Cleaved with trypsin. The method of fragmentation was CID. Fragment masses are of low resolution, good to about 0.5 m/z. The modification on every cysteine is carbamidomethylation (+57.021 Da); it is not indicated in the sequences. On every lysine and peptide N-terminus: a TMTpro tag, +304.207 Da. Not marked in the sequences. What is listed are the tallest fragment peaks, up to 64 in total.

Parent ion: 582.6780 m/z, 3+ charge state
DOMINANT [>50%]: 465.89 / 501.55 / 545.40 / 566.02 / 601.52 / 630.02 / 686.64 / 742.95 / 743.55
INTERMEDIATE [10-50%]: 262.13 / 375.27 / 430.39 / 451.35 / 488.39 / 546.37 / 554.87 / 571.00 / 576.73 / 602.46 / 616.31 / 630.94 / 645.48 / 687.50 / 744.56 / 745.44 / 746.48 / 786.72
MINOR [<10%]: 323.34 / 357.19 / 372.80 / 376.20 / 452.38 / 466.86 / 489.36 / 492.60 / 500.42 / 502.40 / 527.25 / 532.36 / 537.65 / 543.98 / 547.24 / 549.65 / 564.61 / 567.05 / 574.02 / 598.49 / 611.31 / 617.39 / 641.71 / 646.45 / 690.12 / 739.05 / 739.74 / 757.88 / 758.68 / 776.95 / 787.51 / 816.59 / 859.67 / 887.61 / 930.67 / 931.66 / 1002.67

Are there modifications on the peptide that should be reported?
None to report.

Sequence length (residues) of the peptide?
14 residues.

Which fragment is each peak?
mz,ion
686.64,b11(2+)
545.40,y5
501.55,b7(2+)
566.02,b8(2+)
742.95,b12(2+)
630.02,b10(2+)
601.52,b9(2+)
786.72,b13(2+)
262.13,y2
546.37,y5 13C
616.31,y6
375.27,y3
745.44,y7
430.39,b5(2+)
746.48,y7 13C
645.48,b3
576.73,precursor-18(3+)
488.39,y4
617.39,y6 13C
816.59,y8
646.45,b3 13C
532.36,b2
930.67,b6
598.49,y6-18
1002.67,y10
859.67,b5
376.20,y3 13C
887.61,y9

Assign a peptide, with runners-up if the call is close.
#1 NLLVDAAEAGLLSR	99%

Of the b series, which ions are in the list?
b2, b3, b5, b6, b7, b8, b9, b10, b11, b12 and b13.